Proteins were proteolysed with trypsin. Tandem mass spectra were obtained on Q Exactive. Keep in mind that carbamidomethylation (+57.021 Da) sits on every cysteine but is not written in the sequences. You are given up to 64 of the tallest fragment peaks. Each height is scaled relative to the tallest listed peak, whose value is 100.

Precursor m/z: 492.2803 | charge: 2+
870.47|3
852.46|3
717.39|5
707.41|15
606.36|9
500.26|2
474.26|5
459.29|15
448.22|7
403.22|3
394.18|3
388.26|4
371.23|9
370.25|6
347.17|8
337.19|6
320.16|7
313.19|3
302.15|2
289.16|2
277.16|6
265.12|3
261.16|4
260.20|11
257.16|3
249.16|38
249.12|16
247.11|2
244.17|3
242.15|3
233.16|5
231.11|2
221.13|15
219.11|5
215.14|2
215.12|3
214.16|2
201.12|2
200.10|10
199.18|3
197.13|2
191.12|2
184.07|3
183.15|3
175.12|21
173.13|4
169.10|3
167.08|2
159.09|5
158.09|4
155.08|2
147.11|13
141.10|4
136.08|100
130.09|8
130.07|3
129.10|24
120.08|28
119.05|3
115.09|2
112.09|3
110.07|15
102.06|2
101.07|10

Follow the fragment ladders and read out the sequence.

Since the precursor at m/z 492.2803 has charge 2+, its neutral mass is 982.546 Da.

For the y series, read from the C-terminus and start from water plus a proton (19.018):
y1 147.11: +128.09 = K
y2 260.20: +113.09 = L/I
y3 388.26: +128.06 = Q
y4 459.29: +71.03 = A
y5 606.36: +147.07 = F
y6 707.41: +101.05 = T
y7 870.47: +163.06 = Y
What remains between the final y ion and the whole peptide (MH+)? 113.08 = L/I

The matching peptide is LYTFAQLK; 982.549 Da is its calculated mass. Caveat: nothing in these steps tells L from I.

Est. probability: 0.99
Peak labels:
136.08	Y immonium
249.16	a2
120.08	F immonium
129.10	y1-H2O
249.12	internal TF
707.41	y6
221.13	internal TF-CO
459.29	y4
147.11	y1
260.20	y2
200.10	internal AQ
101.07	Q immonium
371.23	y3-NH3
606.36	y5
347.17	internal FAQ
130.09	y1-NH3
320.16	internal TFA
448.22	internal TFAQ
277.16	b2
370.25	y3-H2O
219.11	internal FA
388.26	y3
313.19	internal AQL
242.15	internal QL
870.47	y7
852.46	y7-H2O
265.12	internal YT
247.11	internal YT-H2O
191.12	internal FA-CO
231.11	internal TF-H2O
214.16	internal QL-CO
302.15	internal TFA-H2O